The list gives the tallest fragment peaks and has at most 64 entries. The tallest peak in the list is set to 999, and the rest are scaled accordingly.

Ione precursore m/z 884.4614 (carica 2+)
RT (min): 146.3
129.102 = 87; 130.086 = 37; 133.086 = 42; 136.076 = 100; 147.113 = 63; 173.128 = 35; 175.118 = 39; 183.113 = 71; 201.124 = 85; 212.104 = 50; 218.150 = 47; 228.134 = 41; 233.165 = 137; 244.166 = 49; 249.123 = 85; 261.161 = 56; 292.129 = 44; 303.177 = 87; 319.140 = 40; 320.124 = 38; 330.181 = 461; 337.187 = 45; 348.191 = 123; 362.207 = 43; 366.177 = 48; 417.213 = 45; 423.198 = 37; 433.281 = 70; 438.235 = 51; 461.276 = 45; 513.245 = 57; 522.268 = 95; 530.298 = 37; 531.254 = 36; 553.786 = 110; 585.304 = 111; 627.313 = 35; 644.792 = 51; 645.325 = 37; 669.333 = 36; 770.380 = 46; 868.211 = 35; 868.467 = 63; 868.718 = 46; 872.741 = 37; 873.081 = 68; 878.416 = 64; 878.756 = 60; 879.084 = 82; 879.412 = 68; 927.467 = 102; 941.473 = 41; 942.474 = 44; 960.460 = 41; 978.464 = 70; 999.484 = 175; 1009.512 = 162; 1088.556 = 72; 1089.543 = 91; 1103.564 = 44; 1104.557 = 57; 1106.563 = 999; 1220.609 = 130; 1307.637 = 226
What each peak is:
y1-18	129.102
y1-17	130.086
y1	147.113
a2	173.128
b2-18	183.113
b2	201.124
internal NP	212.104
internal FI-28	233.165
internal TF	249.123
internal FI	261.161
internal TW[Trp->Kynurenin]	292.129
b3-18	330.181
y2	337.187
b3	348.191
internal TFI	362.207
internal NPPN	423.198
a4	433.281
y3	438.235
b4	461.276
internal PPNNV	522.268
b5-18	530.298
y9^2+	553.786
y4	585.304
b6-17	645.325
internal PPNNVF	669.333
y8	1009.512
y9-18	1088.556
y9-17	1089.543
y9	1106.563
y10	1220.609
y11	1307.637
Best hit: VTFISNPPNNVFTW[Trp->Kynurenin]K
Estimated probability: 90%
Alternatives: -
Mods: oxidation to kynurenine on W14; Formula: C83H122N20O23; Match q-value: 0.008; Residues whose order the peaks leave open: V1-T2, P8-V11

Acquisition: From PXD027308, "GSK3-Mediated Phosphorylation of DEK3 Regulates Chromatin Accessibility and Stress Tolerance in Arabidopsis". The sample is from Arabidopsis thaliana. The proteins underwent trypsin digestion. The instrument was Q Exactive, and the fragmentation method was HCD.